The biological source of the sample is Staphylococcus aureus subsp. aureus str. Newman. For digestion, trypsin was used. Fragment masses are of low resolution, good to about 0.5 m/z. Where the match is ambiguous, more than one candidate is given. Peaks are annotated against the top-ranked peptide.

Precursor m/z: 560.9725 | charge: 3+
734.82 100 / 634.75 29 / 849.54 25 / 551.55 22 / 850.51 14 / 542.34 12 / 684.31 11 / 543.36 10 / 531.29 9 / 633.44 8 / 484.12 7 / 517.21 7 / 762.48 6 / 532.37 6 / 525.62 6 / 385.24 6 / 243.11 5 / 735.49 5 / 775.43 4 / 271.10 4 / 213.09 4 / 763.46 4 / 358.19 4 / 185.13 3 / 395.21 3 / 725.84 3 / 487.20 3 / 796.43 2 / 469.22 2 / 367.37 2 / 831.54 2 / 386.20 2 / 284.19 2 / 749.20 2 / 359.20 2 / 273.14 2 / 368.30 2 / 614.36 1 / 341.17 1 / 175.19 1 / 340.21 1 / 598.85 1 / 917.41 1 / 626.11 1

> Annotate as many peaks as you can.
mz,ion
243.11,y4++
684.31,y12++
734.82,y13++
213.09,b2+
725.84,y13-H2O++
775.43,y14-H2O++
395.21,b4-H2O+
542.34,b5-H2O+
385.24,a4+
634.75,y11++ or b12++

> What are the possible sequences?
LVTVFAGQDK[Label:13C(6)15N(2)]EATQR[Label:13C(6)15N(4)]
Confidence: very strong